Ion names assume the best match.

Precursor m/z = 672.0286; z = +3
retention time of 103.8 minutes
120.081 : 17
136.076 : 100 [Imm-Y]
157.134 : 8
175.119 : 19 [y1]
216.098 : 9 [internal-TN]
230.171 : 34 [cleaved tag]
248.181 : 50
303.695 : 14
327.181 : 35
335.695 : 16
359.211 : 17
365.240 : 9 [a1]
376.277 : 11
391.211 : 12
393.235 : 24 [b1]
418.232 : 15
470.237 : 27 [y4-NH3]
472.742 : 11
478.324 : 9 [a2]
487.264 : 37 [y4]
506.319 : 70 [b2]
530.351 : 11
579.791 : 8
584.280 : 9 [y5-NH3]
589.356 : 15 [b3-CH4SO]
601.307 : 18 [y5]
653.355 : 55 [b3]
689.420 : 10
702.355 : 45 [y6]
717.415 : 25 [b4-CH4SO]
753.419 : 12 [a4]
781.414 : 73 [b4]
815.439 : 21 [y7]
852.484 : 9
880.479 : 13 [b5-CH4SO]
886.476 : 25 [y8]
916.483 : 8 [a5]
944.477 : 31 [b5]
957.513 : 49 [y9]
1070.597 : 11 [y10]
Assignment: [TMT6plex]-YIM[Oxidation]QYIAAITNPSQR
P(correct): 99%
Modified residues: a TMT 6/10/11-plex tag on the N-terminus and oxidation on M3
Formula: C87[13C]4H145N22[15N]O26S
Explained intensity: 75%
Backbone bonds with an ion: 12 of 14
From protein: Unconventional myosin-Id (Myo1d, Q5SYD0)
Position in protein: 114-128
Neutral mass: 2013.064 Da

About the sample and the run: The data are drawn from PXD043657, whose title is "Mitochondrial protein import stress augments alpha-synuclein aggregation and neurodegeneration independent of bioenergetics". Sample species: Mus musculus. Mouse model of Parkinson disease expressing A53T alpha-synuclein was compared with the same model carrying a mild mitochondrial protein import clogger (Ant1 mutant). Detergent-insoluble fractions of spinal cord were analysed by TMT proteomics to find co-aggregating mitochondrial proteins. Recorded for this sample: material: spinal cord, Triton X-100 insoluble fraction; extract: 0.5% Triton X-100 insoluble fraction. The sample was digested using trypsin. Tandem mass spectra were obtained on Orbitrap Fusion Lumos.